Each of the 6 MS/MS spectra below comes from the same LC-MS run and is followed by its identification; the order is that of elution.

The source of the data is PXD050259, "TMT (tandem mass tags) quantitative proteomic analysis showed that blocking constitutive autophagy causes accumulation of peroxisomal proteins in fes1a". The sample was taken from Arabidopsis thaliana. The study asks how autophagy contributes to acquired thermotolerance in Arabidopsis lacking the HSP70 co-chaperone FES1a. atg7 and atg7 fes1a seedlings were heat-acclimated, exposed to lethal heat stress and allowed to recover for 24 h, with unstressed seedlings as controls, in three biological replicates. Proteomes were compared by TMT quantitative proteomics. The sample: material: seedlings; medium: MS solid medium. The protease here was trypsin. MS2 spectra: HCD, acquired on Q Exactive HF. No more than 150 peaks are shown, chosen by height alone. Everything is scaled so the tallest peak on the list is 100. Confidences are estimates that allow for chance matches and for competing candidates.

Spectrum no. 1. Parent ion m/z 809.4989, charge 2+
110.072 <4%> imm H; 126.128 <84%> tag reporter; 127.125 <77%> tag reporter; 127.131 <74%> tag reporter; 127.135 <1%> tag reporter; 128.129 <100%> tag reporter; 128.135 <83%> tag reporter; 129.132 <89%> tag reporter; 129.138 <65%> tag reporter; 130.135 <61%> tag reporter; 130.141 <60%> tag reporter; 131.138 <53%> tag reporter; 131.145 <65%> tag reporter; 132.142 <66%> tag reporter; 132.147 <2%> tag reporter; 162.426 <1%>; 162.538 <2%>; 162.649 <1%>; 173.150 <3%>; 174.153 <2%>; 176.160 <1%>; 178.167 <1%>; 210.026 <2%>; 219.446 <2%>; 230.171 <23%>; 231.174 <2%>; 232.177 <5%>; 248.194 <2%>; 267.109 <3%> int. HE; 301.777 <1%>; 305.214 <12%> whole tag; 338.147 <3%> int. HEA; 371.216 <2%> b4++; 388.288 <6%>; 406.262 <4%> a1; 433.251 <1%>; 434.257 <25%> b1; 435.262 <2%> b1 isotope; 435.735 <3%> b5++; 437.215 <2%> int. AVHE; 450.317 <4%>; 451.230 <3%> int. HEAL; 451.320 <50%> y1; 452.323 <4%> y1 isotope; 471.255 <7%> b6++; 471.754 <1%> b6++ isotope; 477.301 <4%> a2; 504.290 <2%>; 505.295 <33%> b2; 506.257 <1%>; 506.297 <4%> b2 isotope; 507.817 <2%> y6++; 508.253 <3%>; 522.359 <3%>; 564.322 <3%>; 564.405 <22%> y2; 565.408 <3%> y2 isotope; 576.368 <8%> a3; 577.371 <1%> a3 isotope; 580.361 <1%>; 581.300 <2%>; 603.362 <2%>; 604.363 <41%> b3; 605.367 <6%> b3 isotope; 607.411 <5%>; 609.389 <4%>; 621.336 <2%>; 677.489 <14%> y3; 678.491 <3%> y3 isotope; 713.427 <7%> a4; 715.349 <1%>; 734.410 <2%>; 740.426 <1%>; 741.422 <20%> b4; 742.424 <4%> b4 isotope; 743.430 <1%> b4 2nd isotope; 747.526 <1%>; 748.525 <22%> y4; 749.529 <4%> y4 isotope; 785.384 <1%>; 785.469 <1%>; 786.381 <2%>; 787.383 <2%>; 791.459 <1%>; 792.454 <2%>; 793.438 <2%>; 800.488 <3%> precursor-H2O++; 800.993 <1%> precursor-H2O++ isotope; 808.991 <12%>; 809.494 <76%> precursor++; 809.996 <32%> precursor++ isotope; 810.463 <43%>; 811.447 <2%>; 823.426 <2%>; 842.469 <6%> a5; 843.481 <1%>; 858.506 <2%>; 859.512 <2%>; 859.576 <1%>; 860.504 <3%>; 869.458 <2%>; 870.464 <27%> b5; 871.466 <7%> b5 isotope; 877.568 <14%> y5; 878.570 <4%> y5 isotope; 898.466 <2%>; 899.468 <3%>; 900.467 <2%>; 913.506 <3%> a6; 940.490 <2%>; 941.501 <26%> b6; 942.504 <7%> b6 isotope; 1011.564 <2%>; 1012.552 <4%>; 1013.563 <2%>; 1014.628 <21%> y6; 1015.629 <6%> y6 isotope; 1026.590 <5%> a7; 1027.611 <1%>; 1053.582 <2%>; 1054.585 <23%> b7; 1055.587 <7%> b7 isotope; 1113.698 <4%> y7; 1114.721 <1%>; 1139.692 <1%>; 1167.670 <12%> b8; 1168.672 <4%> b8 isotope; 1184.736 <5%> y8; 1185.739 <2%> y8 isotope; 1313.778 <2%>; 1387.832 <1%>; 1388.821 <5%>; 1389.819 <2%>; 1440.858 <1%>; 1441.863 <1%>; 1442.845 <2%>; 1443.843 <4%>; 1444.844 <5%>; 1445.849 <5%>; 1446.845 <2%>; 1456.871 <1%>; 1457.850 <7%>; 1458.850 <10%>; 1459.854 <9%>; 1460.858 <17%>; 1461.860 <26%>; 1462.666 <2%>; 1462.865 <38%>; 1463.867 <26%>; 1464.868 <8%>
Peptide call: [+304.2071]-EAVHEALLK[+304.2071], firm

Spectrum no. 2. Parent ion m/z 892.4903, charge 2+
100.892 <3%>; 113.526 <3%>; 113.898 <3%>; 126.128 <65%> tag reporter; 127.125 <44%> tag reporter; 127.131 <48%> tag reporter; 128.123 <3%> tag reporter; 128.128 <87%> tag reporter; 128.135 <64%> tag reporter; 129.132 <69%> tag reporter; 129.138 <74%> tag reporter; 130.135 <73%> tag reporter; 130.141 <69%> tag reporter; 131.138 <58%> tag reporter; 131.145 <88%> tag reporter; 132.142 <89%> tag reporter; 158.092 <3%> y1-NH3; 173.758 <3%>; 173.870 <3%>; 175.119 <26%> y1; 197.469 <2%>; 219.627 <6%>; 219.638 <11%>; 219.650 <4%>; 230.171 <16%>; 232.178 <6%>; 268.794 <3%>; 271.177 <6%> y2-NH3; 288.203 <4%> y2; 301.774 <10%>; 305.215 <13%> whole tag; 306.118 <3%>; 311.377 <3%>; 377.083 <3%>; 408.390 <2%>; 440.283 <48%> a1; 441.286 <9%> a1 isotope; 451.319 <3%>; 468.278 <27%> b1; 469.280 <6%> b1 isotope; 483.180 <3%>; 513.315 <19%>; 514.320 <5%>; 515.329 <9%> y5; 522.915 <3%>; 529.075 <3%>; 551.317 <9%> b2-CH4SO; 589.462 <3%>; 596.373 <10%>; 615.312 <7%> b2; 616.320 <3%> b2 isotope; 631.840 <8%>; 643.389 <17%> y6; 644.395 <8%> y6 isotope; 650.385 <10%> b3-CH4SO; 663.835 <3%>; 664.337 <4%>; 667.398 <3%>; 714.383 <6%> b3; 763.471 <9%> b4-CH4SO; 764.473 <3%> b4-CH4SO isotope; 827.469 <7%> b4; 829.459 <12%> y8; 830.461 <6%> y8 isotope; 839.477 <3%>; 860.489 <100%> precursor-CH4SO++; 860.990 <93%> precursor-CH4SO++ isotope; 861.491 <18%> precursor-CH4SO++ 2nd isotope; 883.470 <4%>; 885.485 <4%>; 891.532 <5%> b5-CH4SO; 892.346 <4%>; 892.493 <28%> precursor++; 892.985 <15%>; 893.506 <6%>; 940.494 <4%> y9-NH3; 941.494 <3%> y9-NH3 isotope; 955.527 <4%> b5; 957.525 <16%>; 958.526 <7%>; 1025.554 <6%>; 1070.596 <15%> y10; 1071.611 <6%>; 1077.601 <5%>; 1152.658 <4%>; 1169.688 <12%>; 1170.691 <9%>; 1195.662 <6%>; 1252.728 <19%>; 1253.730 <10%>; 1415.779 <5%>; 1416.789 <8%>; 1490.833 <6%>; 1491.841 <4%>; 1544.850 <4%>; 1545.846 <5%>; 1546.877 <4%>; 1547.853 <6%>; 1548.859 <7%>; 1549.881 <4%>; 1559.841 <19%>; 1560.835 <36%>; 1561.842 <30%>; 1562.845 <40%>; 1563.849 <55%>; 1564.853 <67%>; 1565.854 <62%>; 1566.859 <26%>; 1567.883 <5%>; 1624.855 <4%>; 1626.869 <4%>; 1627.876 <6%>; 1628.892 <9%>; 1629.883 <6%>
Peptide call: [+304.2071]-YM[+15.9949]VIQGEQGAVIR, firm

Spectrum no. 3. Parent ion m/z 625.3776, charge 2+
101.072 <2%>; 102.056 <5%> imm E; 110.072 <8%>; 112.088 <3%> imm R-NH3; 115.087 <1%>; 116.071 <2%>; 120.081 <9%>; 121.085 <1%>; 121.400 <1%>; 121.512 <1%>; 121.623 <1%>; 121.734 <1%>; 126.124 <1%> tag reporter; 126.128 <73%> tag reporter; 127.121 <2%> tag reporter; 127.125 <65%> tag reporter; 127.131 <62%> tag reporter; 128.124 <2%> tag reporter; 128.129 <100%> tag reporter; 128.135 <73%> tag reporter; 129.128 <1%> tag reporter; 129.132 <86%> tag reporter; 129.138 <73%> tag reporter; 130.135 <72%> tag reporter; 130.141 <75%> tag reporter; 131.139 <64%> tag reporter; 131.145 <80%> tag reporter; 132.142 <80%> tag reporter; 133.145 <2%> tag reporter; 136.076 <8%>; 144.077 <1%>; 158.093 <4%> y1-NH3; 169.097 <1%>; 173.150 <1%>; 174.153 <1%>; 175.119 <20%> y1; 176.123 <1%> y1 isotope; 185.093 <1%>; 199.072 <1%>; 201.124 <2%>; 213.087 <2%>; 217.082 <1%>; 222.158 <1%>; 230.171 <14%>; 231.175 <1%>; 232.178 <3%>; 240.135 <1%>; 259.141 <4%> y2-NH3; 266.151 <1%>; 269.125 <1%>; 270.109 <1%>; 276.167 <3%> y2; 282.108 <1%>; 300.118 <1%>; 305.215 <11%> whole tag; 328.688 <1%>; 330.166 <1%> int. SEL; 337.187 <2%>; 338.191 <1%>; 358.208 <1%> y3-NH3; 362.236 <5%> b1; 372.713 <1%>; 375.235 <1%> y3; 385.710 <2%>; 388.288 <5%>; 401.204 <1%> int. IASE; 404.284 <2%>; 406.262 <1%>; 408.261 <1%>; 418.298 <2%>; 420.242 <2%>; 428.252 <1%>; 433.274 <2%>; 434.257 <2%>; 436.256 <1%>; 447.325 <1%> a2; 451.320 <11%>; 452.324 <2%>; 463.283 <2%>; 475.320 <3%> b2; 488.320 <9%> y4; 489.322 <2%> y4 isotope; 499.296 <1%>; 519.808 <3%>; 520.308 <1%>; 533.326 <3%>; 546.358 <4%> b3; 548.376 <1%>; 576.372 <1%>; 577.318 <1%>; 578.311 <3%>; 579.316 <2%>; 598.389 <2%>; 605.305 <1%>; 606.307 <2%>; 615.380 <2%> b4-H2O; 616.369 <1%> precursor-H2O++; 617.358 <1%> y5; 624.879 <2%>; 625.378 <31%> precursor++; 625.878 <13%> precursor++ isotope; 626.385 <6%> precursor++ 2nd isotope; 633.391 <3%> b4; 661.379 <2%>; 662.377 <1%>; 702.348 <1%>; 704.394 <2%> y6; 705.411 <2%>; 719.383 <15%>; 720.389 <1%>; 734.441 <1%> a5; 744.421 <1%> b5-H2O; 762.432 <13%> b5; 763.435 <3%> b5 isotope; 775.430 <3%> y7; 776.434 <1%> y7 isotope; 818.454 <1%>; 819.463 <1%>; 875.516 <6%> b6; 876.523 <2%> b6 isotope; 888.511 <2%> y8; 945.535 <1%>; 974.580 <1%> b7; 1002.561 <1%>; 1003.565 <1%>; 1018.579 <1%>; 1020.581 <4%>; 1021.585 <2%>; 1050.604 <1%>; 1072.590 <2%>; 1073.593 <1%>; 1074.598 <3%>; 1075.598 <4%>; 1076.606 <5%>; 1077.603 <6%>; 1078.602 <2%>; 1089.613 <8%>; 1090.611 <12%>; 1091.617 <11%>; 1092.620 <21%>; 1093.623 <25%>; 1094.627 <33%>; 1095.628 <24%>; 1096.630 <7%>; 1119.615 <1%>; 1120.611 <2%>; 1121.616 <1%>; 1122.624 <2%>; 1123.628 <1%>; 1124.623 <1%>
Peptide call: [+304.2071]-GIASELVTR, firm

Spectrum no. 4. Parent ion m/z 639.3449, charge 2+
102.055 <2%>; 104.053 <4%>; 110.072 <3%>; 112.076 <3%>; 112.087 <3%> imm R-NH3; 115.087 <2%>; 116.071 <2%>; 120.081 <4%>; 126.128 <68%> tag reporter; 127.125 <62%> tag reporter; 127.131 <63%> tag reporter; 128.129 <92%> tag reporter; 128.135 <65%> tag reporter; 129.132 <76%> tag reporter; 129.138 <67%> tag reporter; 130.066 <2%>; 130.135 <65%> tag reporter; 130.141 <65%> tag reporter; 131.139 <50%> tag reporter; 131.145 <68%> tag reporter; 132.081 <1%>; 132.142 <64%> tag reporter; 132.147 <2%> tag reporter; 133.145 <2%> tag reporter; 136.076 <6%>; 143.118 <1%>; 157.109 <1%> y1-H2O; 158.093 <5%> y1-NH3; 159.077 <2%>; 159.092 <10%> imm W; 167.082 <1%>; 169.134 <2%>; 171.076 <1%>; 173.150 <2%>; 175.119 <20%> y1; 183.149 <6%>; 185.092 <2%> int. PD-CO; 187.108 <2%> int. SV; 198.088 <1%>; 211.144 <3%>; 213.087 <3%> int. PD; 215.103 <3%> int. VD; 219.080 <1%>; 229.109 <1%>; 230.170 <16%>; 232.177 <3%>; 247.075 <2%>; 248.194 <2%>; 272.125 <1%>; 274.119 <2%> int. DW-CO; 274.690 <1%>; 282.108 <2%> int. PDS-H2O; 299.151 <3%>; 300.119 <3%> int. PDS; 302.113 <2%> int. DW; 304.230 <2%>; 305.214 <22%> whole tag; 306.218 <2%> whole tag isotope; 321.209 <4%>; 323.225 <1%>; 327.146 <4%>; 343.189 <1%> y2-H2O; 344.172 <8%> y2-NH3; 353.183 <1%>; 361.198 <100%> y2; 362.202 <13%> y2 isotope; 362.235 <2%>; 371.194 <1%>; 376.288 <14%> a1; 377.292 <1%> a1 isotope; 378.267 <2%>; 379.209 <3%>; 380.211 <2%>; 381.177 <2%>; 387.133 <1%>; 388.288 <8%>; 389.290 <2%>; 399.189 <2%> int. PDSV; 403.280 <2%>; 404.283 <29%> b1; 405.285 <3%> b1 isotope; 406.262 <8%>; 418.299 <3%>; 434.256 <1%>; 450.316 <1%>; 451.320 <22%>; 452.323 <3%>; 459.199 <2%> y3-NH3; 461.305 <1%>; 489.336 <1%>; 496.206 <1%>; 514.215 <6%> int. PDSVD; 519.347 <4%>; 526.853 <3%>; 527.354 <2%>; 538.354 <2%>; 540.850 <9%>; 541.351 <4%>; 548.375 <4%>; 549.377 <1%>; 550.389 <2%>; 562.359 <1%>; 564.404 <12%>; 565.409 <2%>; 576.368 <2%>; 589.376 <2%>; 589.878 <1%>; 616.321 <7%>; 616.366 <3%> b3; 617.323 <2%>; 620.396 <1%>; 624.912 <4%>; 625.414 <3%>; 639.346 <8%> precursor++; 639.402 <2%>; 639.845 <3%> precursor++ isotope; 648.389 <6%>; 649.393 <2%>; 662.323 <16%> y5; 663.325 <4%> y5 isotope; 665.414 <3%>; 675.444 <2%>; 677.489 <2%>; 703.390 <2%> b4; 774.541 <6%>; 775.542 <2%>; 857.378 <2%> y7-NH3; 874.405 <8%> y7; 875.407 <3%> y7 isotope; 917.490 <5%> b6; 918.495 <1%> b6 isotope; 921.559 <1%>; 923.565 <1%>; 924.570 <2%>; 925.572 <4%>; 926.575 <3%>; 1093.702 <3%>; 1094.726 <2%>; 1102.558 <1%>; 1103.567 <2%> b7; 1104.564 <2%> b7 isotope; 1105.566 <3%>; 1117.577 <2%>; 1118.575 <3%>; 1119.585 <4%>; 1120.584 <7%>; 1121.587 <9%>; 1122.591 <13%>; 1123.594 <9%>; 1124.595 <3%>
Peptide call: [+304.2071]-VPDSVDWR, good

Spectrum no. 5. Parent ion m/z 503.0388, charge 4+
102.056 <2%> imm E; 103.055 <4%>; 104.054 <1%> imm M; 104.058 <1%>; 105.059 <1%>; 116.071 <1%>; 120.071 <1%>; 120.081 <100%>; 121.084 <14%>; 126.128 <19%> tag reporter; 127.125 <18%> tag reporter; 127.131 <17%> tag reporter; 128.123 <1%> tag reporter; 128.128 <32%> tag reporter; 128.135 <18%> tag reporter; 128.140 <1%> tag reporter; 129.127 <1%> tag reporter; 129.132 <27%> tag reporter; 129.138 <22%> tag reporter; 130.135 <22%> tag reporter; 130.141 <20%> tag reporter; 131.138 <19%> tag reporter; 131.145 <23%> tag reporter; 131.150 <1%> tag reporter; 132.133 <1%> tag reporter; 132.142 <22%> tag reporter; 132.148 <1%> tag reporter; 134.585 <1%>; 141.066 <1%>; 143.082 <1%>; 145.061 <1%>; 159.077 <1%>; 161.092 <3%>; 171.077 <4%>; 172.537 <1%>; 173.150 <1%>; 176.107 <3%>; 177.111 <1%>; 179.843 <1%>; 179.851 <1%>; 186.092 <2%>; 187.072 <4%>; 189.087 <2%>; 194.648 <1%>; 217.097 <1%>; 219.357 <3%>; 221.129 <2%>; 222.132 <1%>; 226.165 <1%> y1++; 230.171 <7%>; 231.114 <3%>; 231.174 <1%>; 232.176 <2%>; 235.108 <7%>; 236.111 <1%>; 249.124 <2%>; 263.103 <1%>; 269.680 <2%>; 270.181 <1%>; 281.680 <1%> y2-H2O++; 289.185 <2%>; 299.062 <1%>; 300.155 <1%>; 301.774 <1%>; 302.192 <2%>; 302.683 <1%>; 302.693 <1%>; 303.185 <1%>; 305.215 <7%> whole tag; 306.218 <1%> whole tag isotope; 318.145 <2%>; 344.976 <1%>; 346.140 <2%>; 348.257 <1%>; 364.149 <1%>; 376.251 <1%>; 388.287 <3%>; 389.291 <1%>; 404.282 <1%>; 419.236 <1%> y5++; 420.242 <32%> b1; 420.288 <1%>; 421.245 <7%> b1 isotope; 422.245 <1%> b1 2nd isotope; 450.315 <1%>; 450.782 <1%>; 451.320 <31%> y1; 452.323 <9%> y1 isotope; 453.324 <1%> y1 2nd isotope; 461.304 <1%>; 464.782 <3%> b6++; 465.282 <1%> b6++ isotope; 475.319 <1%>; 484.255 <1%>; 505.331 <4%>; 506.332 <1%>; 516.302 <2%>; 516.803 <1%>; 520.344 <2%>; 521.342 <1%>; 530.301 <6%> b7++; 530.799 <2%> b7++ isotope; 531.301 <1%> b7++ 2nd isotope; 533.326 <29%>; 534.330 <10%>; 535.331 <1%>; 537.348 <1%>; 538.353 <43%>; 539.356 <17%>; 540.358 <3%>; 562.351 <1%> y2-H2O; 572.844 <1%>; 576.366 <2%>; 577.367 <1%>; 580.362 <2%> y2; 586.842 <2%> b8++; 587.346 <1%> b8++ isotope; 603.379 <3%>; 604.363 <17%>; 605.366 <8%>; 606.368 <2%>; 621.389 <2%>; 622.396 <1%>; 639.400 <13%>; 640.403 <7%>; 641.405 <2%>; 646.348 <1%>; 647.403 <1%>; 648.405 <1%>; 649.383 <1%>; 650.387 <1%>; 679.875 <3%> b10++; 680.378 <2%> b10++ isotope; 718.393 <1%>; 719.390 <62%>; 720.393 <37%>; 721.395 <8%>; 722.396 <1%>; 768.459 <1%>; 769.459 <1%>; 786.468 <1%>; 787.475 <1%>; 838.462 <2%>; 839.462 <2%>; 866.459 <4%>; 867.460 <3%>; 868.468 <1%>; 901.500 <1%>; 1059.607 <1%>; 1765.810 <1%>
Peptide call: [+304.2071]-DRPAIAMIADAEK[+304.2071], firm
Probable co-eluting peptide: [+304.2071]-DIADFTSK[+304.2071], charge 3, m/z 502.29; its peaks: b2 533.326, y2 538.353, b3 604.363, y3 639.400, b4 719.390, y4 786.468, b5 866.459, y5 901.500

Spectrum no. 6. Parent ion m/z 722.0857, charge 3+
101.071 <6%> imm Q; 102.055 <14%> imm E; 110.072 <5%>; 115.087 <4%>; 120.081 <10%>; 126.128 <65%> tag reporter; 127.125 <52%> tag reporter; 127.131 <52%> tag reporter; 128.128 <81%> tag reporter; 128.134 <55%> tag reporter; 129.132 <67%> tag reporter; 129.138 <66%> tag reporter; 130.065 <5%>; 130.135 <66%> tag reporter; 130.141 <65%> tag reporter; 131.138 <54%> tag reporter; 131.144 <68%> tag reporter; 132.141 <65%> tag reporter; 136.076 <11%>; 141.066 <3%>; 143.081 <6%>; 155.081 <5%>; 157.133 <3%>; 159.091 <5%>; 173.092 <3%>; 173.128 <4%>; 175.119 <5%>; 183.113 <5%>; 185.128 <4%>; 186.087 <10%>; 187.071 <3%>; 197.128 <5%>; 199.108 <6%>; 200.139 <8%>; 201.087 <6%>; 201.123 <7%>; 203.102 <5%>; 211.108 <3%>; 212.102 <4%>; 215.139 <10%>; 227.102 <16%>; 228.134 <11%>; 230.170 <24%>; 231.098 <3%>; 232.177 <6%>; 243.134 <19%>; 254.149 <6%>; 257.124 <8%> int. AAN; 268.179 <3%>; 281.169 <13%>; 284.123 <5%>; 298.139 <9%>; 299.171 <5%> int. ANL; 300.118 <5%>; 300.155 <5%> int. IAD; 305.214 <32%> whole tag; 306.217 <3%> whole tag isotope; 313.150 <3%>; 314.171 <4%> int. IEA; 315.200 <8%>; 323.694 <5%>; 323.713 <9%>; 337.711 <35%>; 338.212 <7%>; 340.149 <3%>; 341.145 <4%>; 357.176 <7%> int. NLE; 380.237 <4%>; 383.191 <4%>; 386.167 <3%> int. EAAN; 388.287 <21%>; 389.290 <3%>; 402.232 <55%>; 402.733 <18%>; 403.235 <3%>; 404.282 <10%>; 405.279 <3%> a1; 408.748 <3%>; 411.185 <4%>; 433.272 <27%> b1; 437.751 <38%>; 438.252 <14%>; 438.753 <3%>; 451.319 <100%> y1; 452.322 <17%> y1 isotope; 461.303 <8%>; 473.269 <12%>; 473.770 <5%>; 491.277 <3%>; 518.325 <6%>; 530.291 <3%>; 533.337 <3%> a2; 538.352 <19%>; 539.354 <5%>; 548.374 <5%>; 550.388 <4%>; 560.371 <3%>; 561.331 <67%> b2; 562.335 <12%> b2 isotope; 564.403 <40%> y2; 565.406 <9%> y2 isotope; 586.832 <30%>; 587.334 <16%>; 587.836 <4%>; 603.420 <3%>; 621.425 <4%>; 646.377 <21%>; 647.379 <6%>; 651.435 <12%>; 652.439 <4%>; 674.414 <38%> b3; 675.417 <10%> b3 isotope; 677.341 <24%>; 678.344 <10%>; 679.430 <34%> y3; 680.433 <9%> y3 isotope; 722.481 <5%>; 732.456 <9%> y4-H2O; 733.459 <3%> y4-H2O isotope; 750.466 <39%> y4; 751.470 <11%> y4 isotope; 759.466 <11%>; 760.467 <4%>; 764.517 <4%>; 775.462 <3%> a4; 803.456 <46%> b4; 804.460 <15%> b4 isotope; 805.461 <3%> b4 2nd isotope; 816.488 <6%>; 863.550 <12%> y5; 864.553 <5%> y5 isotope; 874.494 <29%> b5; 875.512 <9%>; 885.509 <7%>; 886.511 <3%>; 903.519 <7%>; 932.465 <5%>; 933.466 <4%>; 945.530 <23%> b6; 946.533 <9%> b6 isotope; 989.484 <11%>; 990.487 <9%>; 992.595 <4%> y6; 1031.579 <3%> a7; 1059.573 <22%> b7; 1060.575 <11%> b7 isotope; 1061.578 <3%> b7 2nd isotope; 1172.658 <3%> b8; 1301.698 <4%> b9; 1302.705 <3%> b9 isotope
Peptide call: [+304.2071]-QQIEAANLEIADLK[+304.2071], firm